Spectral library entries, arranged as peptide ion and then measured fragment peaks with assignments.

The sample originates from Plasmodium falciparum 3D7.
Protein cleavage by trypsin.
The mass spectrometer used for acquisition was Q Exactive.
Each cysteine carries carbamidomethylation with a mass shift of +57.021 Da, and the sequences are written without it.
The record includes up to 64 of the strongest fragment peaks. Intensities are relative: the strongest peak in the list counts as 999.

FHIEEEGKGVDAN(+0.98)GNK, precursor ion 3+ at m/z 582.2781
129.10 : 999 y1-18
285.14 : 660 b2
136.08 : 290
147.11 : 230 y1
185.17 : 216
200.14 : 208
130.09 : 194 y1-17
257.14 : 185 a2
318.18 : 173 y3
268.11 : 170
166.06 : 163
226.12 : 150
775.36 : 133 y8
398.22 : 131 b3
186.12 : 131
504.24 : 128 y5
433.21 : 116 y4
223.16 : 104
175.12 : 94
169.13 : 94
619.27 : 89 y6
173.13 : 87
228.14 : 85
251.15 : 84
212.12 : 78
243.13 : 72
213.16 : 72
1461.70 : 71
252.11 : 66
214.12 : 62
894.44 : 60
197.13 : 57
183.11 : 56
261.16 : 55 y2
656.30 : 55 b5
141.10 : 52
209.09 : 47
1591.76 : 43
327.20 : 41
241.08 : 40
977.49 : 40
183.15 : 39
706.38 : 38
155.12 : 38
231.10 : 38
244.09 : 37 int(AN(+0.98)G)
1347.61 : 36 y13
187.07 : 35
240.13 : 34
712.33 : 32
259.09 : 22
129.07 : 22
213.09 : 22
246.18 : 22
799.45 : 21
133.04 : 21
718.34 : 21 y7
527.26 : 21 b4
127.09 : 20
223.11 : 20
329.18 : 20
234.15 : 20
1089.52 : 19 y11
211.11 : 19
Conf.: confident

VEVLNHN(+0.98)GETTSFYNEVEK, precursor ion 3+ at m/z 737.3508
229.12 : 999 b2
201.12 : 903 a2
781.38 : 574 y6
1015.48 : 381 y8
618.31 : 337 y5
928.45 : 315 y7
873.49 : 312
809.49 : 284
159.09 : 269
258.15 : 254 y2-18
276.16 : 227 y2
375.23 : 207 y3
328.19 : 186 b3
407.16 : 179 int(YNE)
993.47 : 170 b9
260.11 : 170
244.09 : 159 int(NE)
1116.53 : 158 y9
207.11 : 141
765.36 : 133
252.11 : 121 int(NH)
1076.51 : 120 b10-18
183.11 : 113
278.11 : 108 int(YN)
1403.64 : 105 y12
1518.67 : 105 y13
504.27 : 101 y4
472.18 : 92
373.12 : 91
391.13 : 90
641.26 : 88
1655.72 : 87 y14
343.16 : 84 int(NEV)
1981.93 : 81 y17
848.40 : 80
202.08 : 79
436.27 : 79
290.08 : 75
240.14 : 72
486.26 : 70 y4-18
283.15 : 69
506.23 : 66 int(YNEV)
1217.57 : 66 y10
1264.59 : 65 b12-18
235.08 : 65
692.37 : 64 b6
457.25 : 63
417.25 : 61
464.27 : 61 int(VLNH)
554.23 : 60 int(FYNE)
216.10 : 60 int(NE-28)
185.09 : 60
579.29 : 57
365.20 : 56 int(LNH)
864.43 : 56 b8
1216.67 : 55
553.20 : 54
666.29 : 54
556.32 : 53
298.14 : 53
389.15 : 52 int(YNE-18)
601.29 : 52 y5-17
866.41 : 51
185.17 : 51
Conf.: probable

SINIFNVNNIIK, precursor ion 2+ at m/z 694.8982
173.13 : 999 a2
120.08 : 643 imm F
200.14 : 608 int(IN-28)
315.17 : 543 b3
129.10 : 451 y1-18
961.55 : 387 y8
136.08 : 384
228.13 : 311 int(IN)
147.11 : 250 y1
110.07 : 202
814.48 : 181 y7
183.11 : 154 b2-18
130.09 : 153 y1-17
601.37 : 139 y5
159.09 : 139
175.12 : 127
260.20 : 114 y2
342.18 : 92 int(NNI)
245.13 : 89
227.10 : 87
566.37 : 83
375.20 : 83 int(NIF)
155.12 : 81
262.12 : 81 int(FN)
323.21 : 80
229.09 : 78 int(NN)
1074.63 : 76 y9
159.08 : 75
187.07 : 74
199.18 : 72
700.43 : 69 y6
214.12 : 68 int(NV)
141.10 : 67
702.36 : 66
102.06 : 65
226.16 : 64
159.11 : 63
1188.67 : 62 y10
555.29 : 60
101.07 : 57
685.33 : 54
233.17 : 54 int(IF-28)
128.11 : 53
442.20 : 53 int(NVNN)
204.13 : 53
487.33 : 52 y4
244.17 : 51
400.25 : 50 a4
235.14 : 50
328.16 : 50 int(NVN)
186.12 : 49 int(NV-28)
185.17 : 49
183.15 : 49
294.18 : 49
256.13 : 48
428.25 : 46 b4
261.16 : 45 int(IF)
589.27 : 44
133.04 : 43
213.16 : 43
199.11 : 42
240.13 : 41
104.05 : 39
944.52 : 39 y8-17
Conf.: confident

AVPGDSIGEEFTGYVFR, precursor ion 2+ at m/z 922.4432
1204.56 : 999 y10
270.11 : 596 int(PGD)
357.14 : 395 int(PGDS)
339.13 : 325
1673.78 : 320 y15
1018.50 : 261 y8
889.46 : 238 y7
442.23 : 196
1317.65 : 182 y11
1404.68 : 156 y12
452.21 : 154
1147.54 : 150 y9
742.39 : 150 y6
1576.73 : 138 y14
641.34 : 133 y5
424.22 : 111
175.12 : 105 y1
155.08 : 102 int(PG)
143.12 : 97 a2
329.15 : 88
1519.71 : 77 y13
470.23 : 76 int(PGDSI)
322.19 : 74 y2
421.26 : 72 y3
1186.55 : 55 y10-18
327.13 : 55
1655.77 : 49 y15-18
656.29 : 39
785.33 : 39
136.08 : 39 imm Y
260.09 : 39 int(GDS)
305.16 : 38 y2-17
198.12 : 34
127.09 : 34 int(PG-28)
171.11 : 26 b2
584.32 : 25 y4
312.12 : 23
203.07 : 22 int(DS)
327.17 : 22
316.11 : 22 int(GEE)
499.25 : 21 a6
173.13 : 21 int(SI-28)
1000.48 : 21 y8-18
158.09 : 20 y1-17
481.24 : 20
201.12 : 20 int(SI)
187.07 : 19 int(GE)
337.19 : 19
129.10 : 19
638.28 : 18
298.14 : 18
406.21 : 18
217.08 : 18
527.25 : 17 b6
628.29 : 17
1293.60 : 17
355.16 : 17
1129.53 : 16 y9-18
509.24 : 16 b6-18
183.11 : 15 int(SI-18)
322.14 : 15 int(TGY)
280.17 : 15
346.14 : 15
422.20 : 15 b5-18
Conf.: confident